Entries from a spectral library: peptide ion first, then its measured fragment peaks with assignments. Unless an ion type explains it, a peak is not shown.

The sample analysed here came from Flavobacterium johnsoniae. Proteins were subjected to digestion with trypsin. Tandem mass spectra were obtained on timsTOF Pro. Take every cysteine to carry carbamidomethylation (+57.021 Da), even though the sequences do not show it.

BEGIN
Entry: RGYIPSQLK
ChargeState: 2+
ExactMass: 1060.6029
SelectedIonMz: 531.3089
No.	MZ	Intensity	ion
1	1061.613	999	p
2	802.415	193	b7
3	674.365	136	b6
4	490.279	117	b4
5	522.796	91	p-NH3 2+
6	774.433	81	a7
7	656.349	72	b6-H2O
8	887.518	62	a8
9	462.285	61	a4
10	572.345	47	y5
11	646.369	47	a6
12	915.502	46	b8
13	522.303	18	p-H2O 2+
14	685.416	13	y6
15	260.198	11	y2
16	905.523	11	y8
END
Probability correct: 99%

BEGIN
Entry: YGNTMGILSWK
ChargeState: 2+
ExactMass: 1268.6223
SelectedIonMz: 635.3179
No.	MZ	Intensity	ion
1	703.415	999	y6
2	533.309	563	y4
3	834.453	558	y7
4	1269.636	552	p
5	1106.565	483	y10
6	420.226	255	y3
7	935.507	227	y8
8	1089.533	194	y10-NH3
9	1049.565	150	y9
10	646.396	148	y5
11	418.170	135	b4-H2O
12	335.136	123	b3
13	567.225	108	b5
14	408.190	94	a4
15	333.190	91	y2
16	626.311	87	p-H2O 2+
17	918.492	68	y8-NH3
18	549.207	64	b5-H2O
19	917.489	55	y8-H2O
20	436.174	50	b4
21	720.314	38	b7-NH3
22	1088.560	31	y10-H2O
23	606.238	28	b6-H2O
24	850.421	26	b8
25	624.250	24	b6
26	307.138	23	a3
27	920.410	22	b9-NH3
END
Probability correct: 99%